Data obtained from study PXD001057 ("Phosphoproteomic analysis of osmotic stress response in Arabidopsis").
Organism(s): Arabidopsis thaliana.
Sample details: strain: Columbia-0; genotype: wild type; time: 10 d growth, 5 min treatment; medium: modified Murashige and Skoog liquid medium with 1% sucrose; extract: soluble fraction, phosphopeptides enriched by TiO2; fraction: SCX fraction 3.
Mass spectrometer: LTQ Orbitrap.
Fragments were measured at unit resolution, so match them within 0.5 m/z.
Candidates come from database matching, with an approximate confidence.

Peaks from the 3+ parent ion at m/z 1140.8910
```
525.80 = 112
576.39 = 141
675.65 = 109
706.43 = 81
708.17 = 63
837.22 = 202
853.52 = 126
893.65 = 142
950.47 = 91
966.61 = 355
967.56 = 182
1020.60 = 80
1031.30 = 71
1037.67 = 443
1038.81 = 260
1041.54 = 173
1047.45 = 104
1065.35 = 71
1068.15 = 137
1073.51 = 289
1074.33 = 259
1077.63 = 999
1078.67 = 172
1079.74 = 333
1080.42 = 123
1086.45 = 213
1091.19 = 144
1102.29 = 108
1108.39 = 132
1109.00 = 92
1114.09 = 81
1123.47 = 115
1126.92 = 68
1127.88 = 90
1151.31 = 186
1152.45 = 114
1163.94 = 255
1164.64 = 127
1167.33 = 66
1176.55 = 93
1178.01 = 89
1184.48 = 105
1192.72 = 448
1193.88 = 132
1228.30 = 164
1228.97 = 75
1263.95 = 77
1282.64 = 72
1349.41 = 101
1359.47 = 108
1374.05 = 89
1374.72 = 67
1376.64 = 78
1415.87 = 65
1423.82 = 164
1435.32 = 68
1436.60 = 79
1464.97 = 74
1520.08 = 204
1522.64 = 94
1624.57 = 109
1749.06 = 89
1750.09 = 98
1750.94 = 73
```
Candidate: ALPPDVLFIADPEGSLLGT(ph)GNSVGPTFVGNETR - possible; alternatively ALPPDVLFIADPEGSLLGTGNS(ph)VGPTFVGNETR - unlikely
Assignments (top candidate):
```
525.80 = 112 "?"
576.39 = 141 "y5"
675.65 = 109 "y6"
706.43 = 81 "b7"
708.17 = 63 "?"
837.22 = 202 "y16^2+"
853.52 = 126 "b8"
893.65 = 142 "y17^2+"
950.47 = 91 "?"
966.61 = 355 "b9"
967.56 = 182 "b9 13C"
1020.60 = 80 "y9"
1031.30 = 71 "?"
1037.67 = 443 "b10"
1038.81 = 260 "b10 13C"
1041.54 = 173 "?"
1047.45 = 104 "?"
1065.35 = 71 "?"
1068.15 = 137 "?"
1073.51 = 289 "?"
1074.33 = 259 "?"
1077.63 = 999 "y10"
1078.67 = 172 "y10 13C"
1079.74 = 333 "b21^2+"
1080.42 = 123 "?"
1086.45 = 213 "y21^2+ or y22-98^2+"
1091.19 = 144 "?"
1102.29 = 108 "?"
1108.39 = 132 "parent-98^3+"
1109.00 = 92 "?"
1114.09 = 81 "b22-18^2+"
1123.47 = 115 "b22^2+ or b23-98^2+"
1126.92 = 68 "?"
1127.88 = 90 "?"
1151.31 = 186 "?"
1152.45 = 114 "?"
1163.94 = 255 "?"
1164.64 = 127 "?"
1167.33 = 66 "?"
1176.55 = 93 "y11"
1178.01 = 89 "?"
1184.48 = 105 "?"
1192.72 = 448 "y23^2+"
1193.88 = 132 "?"
1228.30 = 164 "y24^2+"
1228.97 = 75 "?"
1263.95 = 77 "?"
1282.64 = 72 "?"
1349.41 = 101 "y26-18^2+"
1359.47 = 108 "?"
1374.05 = 89 "b27^2+ or b28-98^2+"
1374.72 = 67 "?"
1376.64 = 78 "?"
1415.87 = 65 "?"
1423.82 = 164 "?"
1435.32 = 68 "?"
1436.60 = 79 "?"
1464.97 = 74 "?"
1520.08 = 204 "?"
1522.64 = 94 "?"
1624.57 = 109 "?"
1749.06 = 89 "b17"
1750.09 = 98 "b17 13C"
1750.94 = 73 "?"
```